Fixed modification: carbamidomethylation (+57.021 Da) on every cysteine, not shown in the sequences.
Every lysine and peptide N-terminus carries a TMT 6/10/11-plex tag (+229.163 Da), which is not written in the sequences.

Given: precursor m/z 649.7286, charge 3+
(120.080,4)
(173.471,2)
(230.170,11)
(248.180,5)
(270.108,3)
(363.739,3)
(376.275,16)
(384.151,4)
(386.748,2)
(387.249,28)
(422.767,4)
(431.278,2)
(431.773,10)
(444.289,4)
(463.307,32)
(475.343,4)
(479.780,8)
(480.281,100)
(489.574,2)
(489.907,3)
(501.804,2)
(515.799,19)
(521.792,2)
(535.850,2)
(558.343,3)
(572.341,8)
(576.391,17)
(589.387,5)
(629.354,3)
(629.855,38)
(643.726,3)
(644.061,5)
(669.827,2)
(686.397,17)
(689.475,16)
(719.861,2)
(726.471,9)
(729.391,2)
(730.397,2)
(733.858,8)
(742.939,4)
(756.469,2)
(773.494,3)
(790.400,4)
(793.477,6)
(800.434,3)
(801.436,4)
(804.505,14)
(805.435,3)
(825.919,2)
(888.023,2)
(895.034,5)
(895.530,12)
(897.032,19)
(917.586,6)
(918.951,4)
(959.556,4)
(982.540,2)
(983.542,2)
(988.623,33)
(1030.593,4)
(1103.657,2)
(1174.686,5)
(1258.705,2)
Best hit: KADAN(+0.98)AIDLISK [0.99]
Precursor error: -0.9 ppm
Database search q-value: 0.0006
From protein: Glycogen synthase kinase 3-like protein (CTHT_0061960, G0SE04)
Location: 286-297
Taxon: Chaetomium thermophilum
Measured neutral mass: 1946.164 Da
Stretches of unproven order: K1-D3
Peak assignments:
(120.080,4) unassigned
(173.471,2) unassigned
(230.170,11) tag ion
(248.180,5) unassigned
(270.108,3) unassigned
(363.739,3) unassigned
(376.275,16) y1
(384.151,4) unassigned
(386.748,2) unassigned
(387.249,28) b3++
(422.767,4) b4++
(431.278,2) unassigned
(431.773,10) unassigned
(444.289,4) unassigned
(463.307,32) y2
(475.343,4) unassigned
(479.780,8) unassigned
(480.281,100) b5++
(489.574,2) unassigned
(489.907,3) unassigned
(501.804,2) unassigned
(515.799,19) b6++
(521.792,2) unassigned
(535.850,2) unassigned
(558.343,3) unassigned
(572.341,8) b7++
(576.391,17) y3
(589.387,5) unassigned
(629.354,3) unassigned
(629.855,38) b8++
(643.726,3) prec-H2O+++
(644.061,5) prec-H2O+++ 13C
(669.827,2) unassigned
(686.397,17) b9++
(689.475,16) y4
(719.861,2) unassigned
(726.471,9) unassigned
(729.391,2) unassigned
(730.397,2) unassigned
(733.858,8) unassigned
(742.939,4) b10++
(756.469,2) b3-NH3
(773.494,3) b3
(790.400,4) unassigned
(793.477,6) unassigned
(800.434,3) unassigned
(801.436,4) unassigned
(804.505,14) y5
(805.435,3) unassigned
(825.919,2) unassigned
(888.023,2) unassigned
(895.034,5) unassigned
(895.530,12) unassigned
(897.032,19) unassigned
(917.586,6) y6
(918.951,4) unassigned
(959.556,4) b5
(982.540,2) unassigned
(983.542,2) unassigned
(988.623,33) y7
(1030.593,4) b6
(1103.657,2) y8
(1174.686,5) y9
(1258.705,2) b8

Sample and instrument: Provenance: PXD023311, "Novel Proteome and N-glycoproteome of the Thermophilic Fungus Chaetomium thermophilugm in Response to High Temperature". Species sampled: Thermochaetoides thermophila. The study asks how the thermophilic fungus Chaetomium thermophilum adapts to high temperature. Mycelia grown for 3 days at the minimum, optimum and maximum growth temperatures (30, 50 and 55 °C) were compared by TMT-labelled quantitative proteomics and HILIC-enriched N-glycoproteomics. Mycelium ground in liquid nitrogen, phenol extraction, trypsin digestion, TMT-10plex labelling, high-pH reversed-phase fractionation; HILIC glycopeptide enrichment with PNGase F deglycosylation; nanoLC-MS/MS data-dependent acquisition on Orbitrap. The sample: strain: CGMCC 3.17990; material: mycelium; medium: CCM medium; time: 3 days growth; temperature: 30, 50 and 55 °C mixed in one TMT set; fraction: 1. Peptides were generated by digestion with trypsin. Setup: Q Exactive Plus, HCD.